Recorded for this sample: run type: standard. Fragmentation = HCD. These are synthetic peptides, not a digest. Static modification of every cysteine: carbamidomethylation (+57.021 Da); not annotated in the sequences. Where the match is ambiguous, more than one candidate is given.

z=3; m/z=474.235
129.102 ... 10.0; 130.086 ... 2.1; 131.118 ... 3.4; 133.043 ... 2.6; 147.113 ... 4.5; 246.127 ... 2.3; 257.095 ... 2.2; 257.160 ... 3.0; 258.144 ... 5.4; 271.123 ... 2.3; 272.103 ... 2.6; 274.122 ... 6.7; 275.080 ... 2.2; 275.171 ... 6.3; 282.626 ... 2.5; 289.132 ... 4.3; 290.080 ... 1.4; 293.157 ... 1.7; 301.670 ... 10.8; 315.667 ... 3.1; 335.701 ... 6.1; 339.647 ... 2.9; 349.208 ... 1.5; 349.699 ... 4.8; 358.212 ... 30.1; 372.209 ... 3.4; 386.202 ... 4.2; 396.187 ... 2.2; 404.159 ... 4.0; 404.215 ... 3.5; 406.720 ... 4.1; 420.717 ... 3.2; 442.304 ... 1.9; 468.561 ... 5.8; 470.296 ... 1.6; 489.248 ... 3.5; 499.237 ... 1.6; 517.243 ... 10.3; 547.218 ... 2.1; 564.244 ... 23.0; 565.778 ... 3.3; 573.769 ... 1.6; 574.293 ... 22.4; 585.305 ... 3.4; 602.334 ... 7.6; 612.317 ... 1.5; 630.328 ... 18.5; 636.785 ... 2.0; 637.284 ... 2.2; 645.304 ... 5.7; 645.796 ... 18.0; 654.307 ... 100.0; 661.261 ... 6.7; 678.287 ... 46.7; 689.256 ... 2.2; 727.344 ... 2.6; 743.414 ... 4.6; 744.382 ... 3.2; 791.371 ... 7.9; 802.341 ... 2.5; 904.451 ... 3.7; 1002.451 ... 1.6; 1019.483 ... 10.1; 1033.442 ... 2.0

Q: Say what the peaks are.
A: y1 (147.113), y2 (275.171), y3 (404.215), y4 (564.244), y4^2+ (282.626), y5 (678.287), y5^2+ (339.647), y6 (791.371), y6^2+ (396.187), y7 (904.451), y8 (1019.483), y9^2+ (574.293), y10^2+ (654.307), b2 (274.122), b4 (517.243), b5 (630.328), b5^2+ (315.667), b6 (743.414), b6^2+ (372.209), b9^2+ (573.769), y1-18 (129.102), y1-17 (130.086), y2-18 (257.160), y2-17 (258.144), y3-18 (386.202), y4-17 (547.218), y5-17 (661.261), y8-17 (1002.451), y9-17^2+ (565.778), y10-18^2+ (645.304), y10-17^2+ (645.796), b4-18 (499.237), b5-18 (612.317), b7-17^2+ (420.717), a2 (246.127), a4 (489.248), a5 (602.334), parent-17^3+ (468.561), NC internal (275.080), CK internal (289.132), CE internal (290.080), CKD internal (404.159), KDLL internal (470.296), Imm-C(cam) (133.043)

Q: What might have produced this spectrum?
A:
  ICKDLLNCEQK (0.99)

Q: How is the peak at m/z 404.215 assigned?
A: The signal at m/z 404.215 is annotated y3: the last 3 residues (EQK), charge 1+.